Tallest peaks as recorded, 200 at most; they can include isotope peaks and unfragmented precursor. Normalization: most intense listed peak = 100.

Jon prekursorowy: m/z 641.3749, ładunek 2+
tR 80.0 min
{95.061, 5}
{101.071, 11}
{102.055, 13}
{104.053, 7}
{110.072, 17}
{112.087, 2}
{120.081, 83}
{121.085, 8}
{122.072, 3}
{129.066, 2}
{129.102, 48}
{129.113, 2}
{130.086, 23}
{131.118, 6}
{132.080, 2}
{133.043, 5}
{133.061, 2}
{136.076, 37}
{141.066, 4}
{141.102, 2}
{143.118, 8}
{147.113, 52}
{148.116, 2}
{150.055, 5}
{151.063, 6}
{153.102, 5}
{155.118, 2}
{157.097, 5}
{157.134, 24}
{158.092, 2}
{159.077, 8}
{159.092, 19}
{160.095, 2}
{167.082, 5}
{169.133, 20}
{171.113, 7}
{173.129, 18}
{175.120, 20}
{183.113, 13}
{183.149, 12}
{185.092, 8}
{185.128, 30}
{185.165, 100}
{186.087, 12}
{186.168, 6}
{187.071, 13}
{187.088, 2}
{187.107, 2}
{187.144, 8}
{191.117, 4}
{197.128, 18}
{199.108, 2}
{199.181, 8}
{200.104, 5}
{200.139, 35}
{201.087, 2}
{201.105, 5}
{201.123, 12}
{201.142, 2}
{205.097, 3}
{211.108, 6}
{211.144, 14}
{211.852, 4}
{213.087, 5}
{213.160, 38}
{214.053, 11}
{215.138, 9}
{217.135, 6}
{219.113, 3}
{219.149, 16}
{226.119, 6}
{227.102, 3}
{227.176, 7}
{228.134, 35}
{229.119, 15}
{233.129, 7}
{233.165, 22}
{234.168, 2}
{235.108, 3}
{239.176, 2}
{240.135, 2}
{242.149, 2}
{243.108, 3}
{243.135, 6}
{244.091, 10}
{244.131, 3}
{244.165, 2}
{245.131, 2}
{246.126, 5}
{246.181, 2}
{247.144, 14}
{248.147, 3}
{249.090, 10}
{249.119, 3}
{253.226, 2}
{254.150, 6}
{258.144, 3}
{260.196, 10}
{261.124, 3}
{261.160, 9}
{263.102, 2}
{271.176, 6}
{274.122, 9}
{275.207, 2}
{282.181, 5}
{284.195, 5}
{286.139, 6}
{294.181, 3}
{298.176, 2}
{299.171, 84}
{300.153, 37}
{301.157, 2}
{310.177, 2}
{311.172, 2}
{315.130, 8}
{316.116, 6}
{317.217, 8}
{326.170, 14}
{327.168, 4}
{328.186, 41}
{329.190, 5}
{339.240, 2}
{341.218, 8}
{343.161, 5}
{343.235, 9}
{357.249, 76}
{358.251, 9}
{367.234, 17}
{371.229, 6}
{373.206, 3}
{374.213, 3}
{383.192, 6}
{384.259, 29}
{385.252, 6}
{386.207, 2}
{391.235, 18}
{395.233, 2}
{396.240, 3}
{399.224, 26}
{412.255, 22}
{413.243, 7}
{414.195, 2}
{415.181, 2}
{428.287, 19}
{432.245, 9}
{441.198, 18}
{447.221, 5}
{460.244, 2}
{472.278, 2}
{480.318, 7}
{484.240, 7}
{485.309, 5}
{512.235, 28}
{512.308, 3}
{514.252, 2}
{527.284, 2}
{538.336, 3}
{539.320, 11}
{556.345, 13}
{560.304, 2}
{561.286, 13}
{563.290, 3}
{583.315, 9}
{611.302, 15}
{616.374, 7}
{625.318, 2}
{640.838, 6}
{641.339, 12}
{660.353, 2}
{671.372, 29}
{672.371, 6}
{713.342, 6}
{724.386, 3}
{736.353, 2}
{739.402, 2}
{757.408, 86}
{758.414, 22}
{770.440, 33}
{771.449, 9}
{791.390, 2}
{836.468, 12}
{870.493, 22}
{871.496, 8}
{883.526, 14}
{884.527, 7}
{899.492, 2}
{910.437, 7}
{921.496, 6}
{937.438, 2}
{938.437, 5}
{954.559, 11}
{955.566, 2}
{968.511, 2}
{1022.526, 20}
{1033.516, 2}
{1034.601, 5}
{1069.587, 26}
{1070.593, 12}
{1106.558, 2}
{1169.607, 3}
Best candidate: VLDALVDQAPLK
Confidence in the match: high, 99%
Next best: -
Modified residues: none
Formula: C58H100N14O18
Matched intensity: 32%
Backbone bonds with an ion: 10 of 11
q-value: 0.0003
Residues the ladder does not order: V1-L2
Fragment matches:
mz,ion
101.071,imm(Q)
129.102,y1-H2O
130.086,y1-NH3
147.113,y1
148.116,y1 M+1
185.165,a2
186.168,a2 M+1
213.160,b2
260.196,y2
282.181,internal APL
284.195,internal ALV
300.153,internal LDA
301.157,internal LDA M+1
310.177,b3-H2O
315.130,internal DQA
328.186,b3
329.190,b3 M+1
339.240,y3-H2O
343.161,internal VDQ
357.249,y3
358.251,y3 M+1
371.229,a4
399.224,b4
414.195,internal VDQA
428.287,y4
512.308,b5
539.320,y5-NH3
556.345,y5
671.372,y6
672.371,y6 M+1
770.440,y7
771.449,y7 M+1
883.526,y8
884.527,y8 M+1
954.559,y9
955.566,y9 M+1
1069.587,y10
1070.593,y10 M+1

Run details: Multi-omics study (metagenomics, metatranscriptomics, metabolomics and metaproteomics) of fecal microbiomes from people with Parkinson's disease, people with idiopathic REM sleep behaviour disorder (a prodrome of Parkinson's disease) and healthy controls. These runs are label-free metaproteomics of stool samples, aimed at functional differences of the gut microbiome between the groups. Conditions of this sample: organism: human gut metagenome; material: feces. Protein cleavage by trypsin. These spectra were measured on Q Exactive HF.